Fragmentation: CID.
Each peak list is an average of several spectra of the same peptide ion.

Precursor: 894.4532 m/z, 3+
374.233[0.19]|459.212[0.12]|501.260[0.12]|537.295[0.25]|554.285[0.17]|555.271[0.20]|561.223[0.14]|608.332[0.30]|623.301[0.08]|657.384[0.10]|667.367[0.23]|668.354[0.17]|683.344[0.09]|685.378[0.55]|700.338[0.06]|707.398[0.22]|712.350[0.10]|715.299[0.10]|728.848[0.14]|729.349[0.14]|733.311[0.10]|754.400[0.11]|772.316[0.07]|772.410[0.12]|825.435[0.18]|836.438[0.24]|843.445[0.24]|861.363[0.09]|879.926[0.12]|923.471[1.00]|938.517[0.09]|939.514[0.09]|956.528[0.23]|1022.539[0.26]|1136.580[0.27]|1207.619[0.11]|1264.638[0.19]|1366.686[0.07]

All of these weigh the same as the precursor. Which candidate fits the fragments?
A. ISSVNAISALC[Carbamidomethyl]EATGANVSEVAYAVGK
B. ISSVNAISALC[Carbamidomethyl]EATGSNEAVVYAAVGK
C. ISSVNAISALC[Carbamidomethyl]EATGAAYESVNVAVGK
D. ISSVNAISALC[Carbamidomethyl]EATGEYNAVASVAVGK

Option A: ISSVNAISALC[Carbamidomethyl]EATGANVSEVAYAVGK. Ion types: b and y; matched: 16 for A, 11 for B, 10 for C and 9 for D.

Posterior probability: 99%
Fragment assignments: 374.233 is y4 | 501.260 is b5 | 537.295 is y5 | 554.285 is b6-H2O | 555.271 is b6-NH3 | 608.332 is y6 | 657.384 is a7 | 667.367 is b7-H2O | 668.354 is b7-NH3 | 683.344 is y14(2+) | 685.378 is b7 | 707.398 is y7 | 754.400 is b8-H2O | 772.410 is b8 | 825.435 is b9-H2O | 836.438 is y8 | 843.445 is b9 | 923.471 is y9 | 938.517 is b10-H2O | 939.514 is b10-H2O 13C | 956.528 is b10 | 1022.539 is y10 | 1136.580 is y11 | 1207.619 is y12 | 1264.638 is y13